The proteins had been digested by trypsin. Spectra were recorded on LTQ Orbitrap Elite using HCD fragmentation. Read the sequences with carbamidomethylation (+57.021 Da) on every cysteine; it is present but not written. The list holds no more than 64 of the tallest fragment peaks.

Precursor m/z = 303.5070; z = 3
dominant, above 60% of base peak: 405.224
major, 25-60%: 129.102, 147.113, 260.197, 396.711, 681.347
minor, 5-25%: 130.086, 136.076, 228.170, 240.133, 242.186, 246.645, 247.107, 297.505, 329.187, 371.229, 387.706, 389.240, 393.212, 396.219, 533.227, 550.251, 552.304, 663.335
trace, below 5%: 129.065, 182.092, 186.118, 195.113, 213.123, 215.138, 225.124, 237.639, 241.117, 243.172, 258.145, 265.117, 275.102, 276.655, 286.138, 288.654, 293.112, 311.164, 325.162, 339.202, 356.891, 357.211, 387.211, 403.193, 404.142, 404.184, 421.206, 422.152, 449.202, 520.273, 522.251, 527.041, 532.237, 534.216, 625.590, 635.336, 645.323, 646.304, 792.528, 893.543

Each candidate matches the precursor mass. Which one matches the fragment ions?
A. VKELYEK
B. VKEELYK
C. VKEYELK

C, sequence VKEYELK. Match counts for b and y ions: 7 for A, 7 for B and 11 for C.

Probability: 0.99
Ion assignments:
129.10 → y1-18
130.09 → y1-17
136.08 → imm(Y)
147.11 → y1
186.12 → y3-18^2
228.17 → b2
240.13 → internal-KE-18
242.19 → y2-18
243.17 → y2-17
258.15 → internal-KE
260.20 → y2
265.12 → internal-EY-28
275.10 → internal-EY-18
276.66 → y4^2
293.11 → internal-EY
297.51 → parent-18^3
325.16 → b5^2
339.20 → b3-18
357.21 → b3
371.23 → y3-18
389.24 → y3
396.22 → y6-18^2
396.71 → y6-17^2
404.14 → internal-EYE-18
405.22 → y6^2
421.21 → internal-KEY
422.15 → internal-EYE
520.27 → b4
550.25 → internal-KEYE
552.30 → y4
663.34 → y5-18
681.35 → y5